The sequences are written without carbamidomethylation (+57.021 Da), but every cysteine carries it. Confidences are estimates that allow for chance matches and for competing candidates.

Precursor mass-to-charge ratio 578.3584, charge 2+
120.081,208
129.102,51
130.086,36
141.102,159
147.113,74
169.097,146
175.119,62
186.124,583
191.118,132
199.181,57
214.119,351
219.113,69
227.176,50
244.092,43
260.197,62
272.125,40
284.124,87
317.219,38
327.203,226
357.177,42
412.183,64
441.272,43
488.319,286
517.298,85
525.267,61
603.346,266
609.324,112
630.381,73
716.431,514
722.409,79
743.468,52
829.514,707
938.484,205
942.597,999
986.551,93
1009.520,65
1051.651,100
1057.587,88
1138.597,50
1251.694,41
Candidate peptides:
  NVLLIDVITR: 99%
PTMs: none | Bonds covered: 6 of 9 | Protein: Cyclic nucleotide-binding domain-containing protein (g.23208, A0A1B6ENL3) | Observed mass: 1154.702 Da | Order taken from the database: N1-V2, V7-T9
Peaks accounted for: 175.119 is y(1), 488.319 is y(4), 603.346 is y(5), 716.431 is y(6), 829.514 is y(7), 942.597 is y(8), 214.119 is b(2), 327.203 is b(3), 186.124 is a(2), 199.181 is int LL-28, 227.176 is int LL, 441.272 is int LIDV
Likely also present: FASEISFDLK/2 at m/z 578.80, with 147.113 is y(1), 219.113 is b(2), 260.197 is y(2), 609.324 is y(5), 722.409 is y(6), 938.484 is y(8), 1009.520 is y(9)

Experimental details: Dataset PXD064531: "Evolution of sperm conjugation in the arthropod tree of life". Conditions of this sample: organism: Cuerna striata; material: spermatostyles (pooled from several males); extract: SDS-PAGE gel slice, in-gel tryptic digest; fraction: gel slice 3. Enzyme used for proteolysis: trypsin. Spectra from Orbitrap Fusion Lumos.